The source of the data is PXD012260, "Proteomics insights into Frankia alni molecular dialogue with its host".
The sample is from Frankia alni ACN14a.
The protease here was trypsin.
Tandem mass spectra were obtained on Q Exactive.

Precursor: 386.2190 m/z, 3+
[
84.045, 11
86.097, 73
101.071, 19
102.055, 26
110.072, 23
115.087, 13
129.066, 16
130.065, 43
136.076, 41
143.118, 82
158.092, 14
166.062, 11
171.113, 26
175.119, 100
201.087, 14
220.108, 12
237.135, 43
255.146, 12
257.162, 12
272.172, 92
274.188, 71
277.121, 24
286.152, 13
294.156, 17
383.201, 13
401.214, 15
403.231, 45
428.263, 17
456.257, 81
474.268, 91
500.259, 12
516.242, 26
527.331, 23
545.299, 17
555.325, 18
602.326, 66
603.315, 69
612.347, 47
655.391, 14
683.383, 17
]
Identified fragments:
175.119: y1
274.188: y2
403.231: y3
474.268: y4
545.299: y5
602.326: y6
286.152: b2
456.257: b4
555.325: b5
612.347: b6
683.383: b7
158.092: y1-NH3
257.162: y2-NH3
102.055: a1
428.263: a4
527.331: a5
655.391: a7
101.071: int. GA-CO
129.066: int. GA
143.118: int. VA-CO
171.113: int. VA
201.087: int. AE
84.045: immonium E-H2O
Interpretation: ERVAVGAAEVR, probability 99%
Mods: none | Molecular formula: C48H85N17O16 | Calculated mass: 1155.6360 Da | Error: -0.7 ppm | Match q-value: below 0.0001 | Protein match: Uncharacterized protein (FRAAL0364, Q0RTQ8) | Species: Frankia alni | Stretches of unproven order: E1-R2, V3-A4